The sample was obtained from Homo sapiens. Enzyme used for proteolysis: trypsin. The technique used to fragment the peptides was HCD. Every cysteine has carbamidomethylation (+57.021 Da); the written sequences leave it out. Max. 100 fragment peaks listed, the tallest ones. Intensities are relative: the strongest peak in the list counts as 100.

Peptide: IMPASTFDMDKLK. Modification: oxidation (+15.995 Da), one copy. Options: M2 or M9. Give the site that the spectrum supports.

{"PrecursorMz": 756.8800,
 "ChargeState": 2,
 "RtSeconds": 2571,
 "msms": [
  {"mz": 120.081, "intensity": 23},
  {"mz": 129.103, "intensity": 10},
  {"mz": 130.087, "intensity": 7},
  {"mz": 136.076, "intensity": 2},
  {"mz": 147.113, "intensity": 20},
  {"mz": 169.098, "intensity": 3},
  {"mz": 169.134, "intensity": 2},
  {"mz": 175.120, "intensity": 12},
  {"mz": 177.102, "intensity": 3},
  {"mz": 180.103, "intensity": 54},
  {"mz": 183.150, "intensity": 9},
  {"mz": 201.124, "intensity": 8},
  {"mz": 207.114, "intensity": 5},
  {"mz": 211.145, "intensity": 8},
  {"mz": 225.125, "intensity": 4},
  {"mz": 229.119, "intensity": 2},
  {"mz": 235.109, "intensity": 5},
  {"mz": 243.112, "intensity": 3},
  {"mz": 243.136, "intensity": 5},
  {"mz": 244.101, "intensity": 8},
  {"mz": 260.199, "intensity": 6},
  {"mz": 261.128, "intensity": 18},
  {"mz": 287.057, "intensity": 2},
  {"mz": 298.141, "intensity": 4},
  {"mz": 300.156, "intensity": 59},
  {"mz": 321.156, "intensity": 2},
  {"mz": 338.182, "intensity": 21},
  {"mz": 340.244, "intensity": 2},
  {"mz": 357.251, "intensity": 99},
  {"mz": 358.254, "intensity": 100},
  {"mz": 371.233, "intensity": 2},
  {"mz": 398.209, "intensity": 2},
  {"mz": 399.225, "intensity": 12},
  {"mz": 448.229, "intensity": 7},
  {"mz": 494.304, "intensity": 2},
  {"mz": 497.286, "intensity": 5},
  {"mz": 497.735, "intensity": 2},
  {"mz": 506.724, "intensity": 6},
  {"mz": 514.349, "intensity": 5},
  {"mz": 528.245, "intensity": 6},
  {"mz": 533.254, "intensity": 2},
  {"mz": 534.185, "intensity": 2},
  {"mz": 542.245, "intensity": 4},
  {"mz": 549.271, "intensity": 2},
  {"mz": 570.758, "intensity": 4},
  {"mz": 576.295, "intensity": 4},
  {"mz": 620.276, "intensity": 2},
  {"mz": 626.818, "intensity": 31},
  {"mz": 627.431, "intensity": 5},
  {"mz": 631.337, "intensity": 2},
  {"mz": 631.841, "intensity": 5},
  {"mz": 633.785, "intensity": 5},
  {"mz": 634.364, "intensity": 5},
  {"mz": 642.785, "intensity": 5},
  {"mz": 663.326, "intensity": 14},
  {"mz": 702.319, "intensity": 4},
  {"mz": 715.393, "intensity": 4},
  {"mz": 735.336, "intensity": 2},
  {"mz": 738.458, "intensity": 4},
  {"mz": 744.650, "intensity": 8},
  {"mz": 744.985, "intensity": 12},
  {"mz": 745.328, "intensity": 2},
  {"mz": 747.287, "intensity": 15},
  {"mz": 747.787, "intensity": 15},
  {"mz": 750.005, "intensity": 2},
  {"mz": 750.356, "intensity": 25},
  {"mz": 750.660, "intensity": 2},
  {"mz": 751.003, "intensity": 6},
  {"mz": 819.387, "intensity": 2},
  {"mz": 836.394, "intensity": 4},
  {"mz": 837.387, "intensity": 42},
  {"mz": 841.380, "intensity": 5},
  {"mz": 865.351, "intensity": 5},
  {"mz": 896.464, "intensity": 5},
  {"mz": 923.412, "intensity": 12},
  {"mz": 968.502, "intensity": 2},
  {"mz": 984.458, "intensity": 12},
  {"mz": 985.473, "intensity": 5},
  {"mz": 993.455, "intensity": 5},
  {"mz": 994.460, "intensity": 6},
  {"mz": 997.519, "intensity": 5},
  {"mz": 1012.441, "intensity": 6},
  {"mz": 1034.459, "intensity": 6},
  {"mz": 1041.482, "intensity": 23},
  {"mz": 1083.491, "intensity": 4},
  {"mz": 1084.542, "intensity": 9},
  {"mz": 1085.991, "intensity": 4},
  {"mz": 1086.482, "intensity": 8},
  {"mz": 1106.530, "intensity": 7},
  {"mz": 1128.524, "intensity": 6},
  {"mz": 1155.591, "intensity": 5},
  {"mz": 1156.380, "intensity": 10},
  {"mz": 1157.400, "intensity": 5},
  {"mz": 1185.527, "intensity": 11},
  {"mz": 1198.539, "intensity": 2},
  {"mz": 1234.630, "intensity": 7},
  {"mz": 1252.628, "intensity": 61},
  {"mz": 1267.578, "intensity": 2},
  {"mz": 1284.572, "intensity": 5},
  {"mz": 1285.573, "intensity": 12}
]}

What is seen for b2 at 261.128, y11^2 at 626.818 and y11 at 1252.628 fits M2 and does not fit M9. Localized to M2: IM(ox)PASTFDMDKLK.

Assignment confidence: 99%
Fragment annotation: F immonium 120.081, y1-H2O 129.103, y1-NH3 130.087, y1 147.113, b2-H2O 243.112, y2 260.199, b2 261.128, y11^2 626.818, y5 634.364, y7 896.464, y8 997.519, y9 1084.542, y10 1155.591, y11-H2O 1234.630, y11 1252.628